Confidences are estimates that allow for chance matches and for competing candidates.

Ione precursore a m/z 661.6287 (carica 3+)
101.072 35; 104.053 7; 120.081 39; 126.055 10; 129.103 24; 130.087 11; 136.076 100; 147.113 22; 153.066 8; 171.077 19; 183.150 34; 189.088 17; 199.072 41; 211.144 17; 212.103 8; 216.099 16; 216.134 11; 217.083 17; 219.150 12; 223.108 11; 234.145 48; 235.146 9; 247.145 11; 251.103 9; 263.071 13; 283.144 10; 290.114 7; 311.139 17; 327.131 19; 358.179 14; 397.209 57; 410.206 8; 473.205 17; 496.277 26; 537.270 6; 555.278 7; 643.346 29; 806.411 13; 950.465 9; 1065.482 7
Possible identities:
- N[+0.9840]TQPIM[+15.9949]DTDGSYFVYSK, probability 0.95
Modifications: deamidation on N1 and oxidation on M6 | Precursor error: +1.4 ppm | Share of listed intensity explained: 91% | Cleavages seen: 10 of 16 | Order taken from the database: N1-T2, Q3-I5, M6-T8, G10-S11
Interpreted peaks: 147.11 (y1) | 234.15 (y2) | 397.21 (y3) | 496.28 (y4) | 643.35 (y5) | 806.41 (y6) | 950.47 (y8) | 1065.48 (y9) | 217.08 (b2) | 555.28 (b5) | 129.10 (y1-H2O) | 130.09 (y1-NH3) | 216.13 (y2-H2O) | 199.07 (b2-H2O) | 327.13 (b3-H2O) | 537.27 (b5-H2O) | 189.09 (a2) | 183.15 (int PI-CO) | 211.14 (int PI) | 219.15 (int FV-CO) | 223.11 (int SY-CO) | 247.15 (int FV) | 251.10 (int SY) | 263.07 (int M[+15.9949]D) | 283.14 (int YF-CO) | 311.14 (int YF) | 358.18 (int PIM[+15.9949]) | 410.21 (int YFV) | 473.21 (int PIM[+15.9949]D) | 101.07 (Imm-Q) | 104.05 (Imm-M) | 120.08 (Imm-F) | 136.08 (Imm-Y) | 235.15 (y2 M+1)

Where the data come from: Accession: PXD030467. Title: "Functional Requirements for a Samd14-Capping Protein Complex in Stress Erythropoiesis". Experimental condition: organism: Mus musculus; material: G1E-ΔEnh cells, anti-HA pulldown. Data acquired on Q Exactive.